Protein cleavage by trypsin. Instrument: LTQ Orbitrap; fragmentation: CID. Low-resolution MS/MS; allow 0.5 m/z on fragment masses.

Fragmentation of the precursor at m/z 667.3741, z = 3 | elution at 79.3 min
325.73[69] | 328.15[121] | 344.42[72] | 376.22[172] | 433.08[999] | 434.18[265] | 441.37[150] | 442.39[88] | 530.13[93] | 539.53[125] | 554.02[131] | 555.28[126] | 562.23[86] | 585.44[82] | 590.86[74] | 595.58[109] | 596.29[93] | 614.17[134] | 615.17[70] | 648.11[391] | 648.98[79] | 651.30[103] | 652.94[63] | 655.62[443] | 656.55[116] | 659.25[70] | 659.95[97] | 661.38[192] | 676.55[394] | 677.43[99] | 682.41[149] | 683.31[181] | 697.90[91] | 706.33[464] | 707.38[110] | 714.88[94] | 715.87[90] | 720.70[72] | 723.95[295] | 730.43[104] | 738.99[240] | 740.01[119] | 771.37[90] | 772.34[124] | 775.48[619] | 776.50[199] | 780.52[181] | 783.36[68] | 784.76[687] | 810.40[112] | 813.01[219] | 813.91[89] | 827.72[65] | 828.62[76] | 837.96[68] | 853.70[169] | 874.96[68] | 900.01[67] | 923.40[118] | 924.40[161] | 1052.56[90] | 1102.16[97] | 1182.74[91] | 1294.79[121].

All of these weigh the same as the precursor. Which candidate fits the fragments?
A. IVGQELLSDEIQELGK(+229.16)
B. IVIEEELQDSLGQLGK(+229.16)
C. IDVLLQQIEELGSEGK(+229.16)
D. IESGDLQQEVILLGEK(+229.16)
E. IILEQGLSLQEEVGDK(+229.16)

IDVLLQQIEELGSEGK(+229.16), candidate C.

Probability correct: 0.99
Annotated peaks: 433.08 = y2, 784.76 = b14++, 775.48 = b14-H2O++, 706.33 = y5, 676.55 = b12++, 648.11 = b11++, 723.95 = y11++, 434.18 = y2 13C, 813.01 = b15++, 661.38 = prec-H2O+++, 780.52 = y12++, 376.22 = y1, 441.37 = b4, 682.41 = b6, 539.53 = y8++, 328.15 = b3, 1294.79 = b11, 923.40 = b8, 810.40 = b7, 707.38 = y5 13C, 659.95 = y10++, 596.29 = y9++, 1052.56 = b9, 562.23 = y3